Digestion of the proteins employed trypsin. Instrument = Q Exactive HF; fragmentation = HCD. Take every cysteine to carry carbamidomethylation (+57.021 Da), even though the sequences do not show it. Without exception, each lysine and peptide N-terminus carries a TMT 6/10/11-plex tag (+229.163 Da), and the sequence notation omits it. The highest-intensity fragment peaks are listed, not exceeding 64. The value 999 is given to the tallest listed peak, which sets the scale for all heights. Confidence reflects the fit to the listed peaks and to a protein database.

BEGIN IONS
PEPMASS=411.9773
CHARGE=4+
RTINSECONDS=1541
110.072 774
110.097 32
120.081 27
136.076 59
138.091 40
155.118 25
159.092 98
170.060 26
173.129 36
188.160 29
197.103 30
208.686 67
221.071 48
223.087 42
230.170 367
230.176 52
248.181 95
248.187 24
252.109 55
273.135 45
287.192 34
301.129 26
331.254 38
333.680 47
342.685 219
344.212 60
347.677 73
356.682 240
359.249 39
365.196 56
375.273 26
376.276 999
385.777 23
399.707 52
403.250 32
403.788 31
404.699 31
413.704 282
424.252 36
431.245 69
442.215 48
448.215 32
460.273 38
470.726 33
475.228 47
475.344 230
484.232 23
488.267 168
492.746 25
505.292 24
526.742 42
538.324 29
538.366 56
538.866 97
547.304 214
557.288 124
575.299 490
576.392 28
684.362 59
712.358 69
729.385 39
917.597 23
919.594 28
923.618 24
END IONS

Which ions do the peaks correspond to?
376.276 (y1 +K), 475.344 (y2 +V), 576.392 (y3 +T), 287.192 (b1 +G), 344.212 (b2 +G), 431.245 (b3 +S), 488.267 (b4 +G), 575.299 (b5 +S), 712.358 (b6 +H), 356.682 (b6(2+)), 413.704 (b7(2+) +N), 359.249 (y1-NH3), 557.288 (b5-H2O), 347.677 (b6-H2O(2+)), 404.699 (b7-H2O(2+)), 526.742 (b9-NH3(2+)), 403.250 (a3), 460.273 (a4), 547.304 (a5), 684.362 (a6), 252.109 (internal-HN), 273.135 (internal-NW-CO), 301.129 (internal-NW), 110.072 (imm(H)), 159.092 (imm(W)), 230.170 (whole tag)

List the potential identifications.
1) GGSGSHNWGTVK	high

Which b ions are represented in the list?
b1, b2, b3, b4, b5, b6 and b7.